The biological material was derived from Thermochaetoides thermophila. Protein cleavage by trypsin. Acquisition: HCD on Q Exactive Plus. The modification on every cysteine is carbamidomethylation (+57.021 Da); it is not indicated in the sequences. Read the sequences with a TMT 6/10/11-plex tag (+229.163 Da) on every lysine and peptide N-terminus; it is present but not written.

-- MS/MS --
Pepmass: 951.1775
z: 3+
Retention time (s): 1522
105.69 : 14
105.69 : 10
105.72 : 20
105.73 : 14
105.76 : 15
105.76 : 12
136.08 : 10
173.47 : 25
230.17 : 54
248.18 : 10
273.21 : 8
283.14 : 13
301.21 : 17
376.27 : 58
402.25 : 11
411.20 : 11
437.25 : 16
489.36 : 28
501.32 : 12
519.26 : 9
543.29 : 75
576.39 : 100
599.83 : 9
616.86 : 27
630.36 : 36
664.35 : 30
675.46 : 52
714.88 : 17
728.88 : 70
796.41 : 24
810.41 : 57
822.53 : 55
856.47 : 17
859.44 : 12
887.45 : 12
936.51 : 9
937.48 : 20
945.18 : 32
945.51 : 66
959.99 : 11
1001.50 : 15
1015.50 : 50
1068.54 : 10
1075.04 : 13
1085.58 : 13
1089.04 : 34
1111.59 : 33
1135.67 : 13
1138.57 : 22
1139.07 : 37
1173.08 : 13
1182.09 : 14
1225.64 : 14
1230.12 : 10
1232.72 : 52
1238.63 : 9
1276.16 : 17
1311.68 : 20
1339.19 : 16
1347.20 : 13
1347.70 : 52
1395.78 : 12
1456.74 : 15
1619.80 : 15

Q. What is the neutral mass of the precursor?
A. 2850.511 Da = 3 × (m/z − 1.00728).

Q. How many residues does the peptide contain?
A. The peptide is 21 residues long.

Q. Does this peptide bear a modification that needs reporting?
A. Nope.

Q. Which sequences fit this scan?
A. ATVESRPDLEEYPGQQFVSLK (confidence 99%)

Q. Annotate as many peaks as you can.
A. 376.27 -> y1; 489.36 -> y2; 576.39 -> y3; 675.46 -> y4; 822.53 -> y5; 1135.67 -> y8; 1232.72 -> y9; 616.86 -> y9^2; 1395.78 -> y10; 1111.59 -> y17^2; 1225.64 -> y19^2; 1276.16 -> y20^2; 301.21 -> b1; 402.25 -> b2; 501.32 -> b3; 630.36 -> b4; 437.25 -> b6^2; 1085.58 -> b8; 543.29 -> b8^2; 599.83 -> b9^2; 664.35 -> b10^2; 1456.74 -> b11; 728.88 -> b11^2; 1619.80 -> b12; 810.41 -> b12^2; 887.45 -> b14^2; 1015.50 -> b16^2; 1089.04 -> b17^2; 1138.57 -> b18^2; 1182.09 -> b19^2; 1238.63 -> b20^2; 856.47 -> b6-NH3; 1068.54 -> b8-NH3; 1173.08 -> b19-H2O^2; 1230.12 -> b20-NH3^2; 273.21 -> a1; 945.18 -> precursor-H2O^3; 945.51 -> precursor-NH3^3; 283.14 -> int PGQ; 411.20 -> int PGQQ; 136.08 -> imm(Y); 230.17 -> whole tag; 1139.07 -> b18^2 iso1

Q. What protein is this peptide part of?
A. Large ribosomal subunit protein uL6m (CTHT_0043460, G0S8U5, Chaetomium thermophilum), residues 166 to 186.

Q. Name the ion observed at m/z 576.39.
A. The ion at m/z 576.39 is y3, corresponding to the last 3 residues (SLK), charge 1+.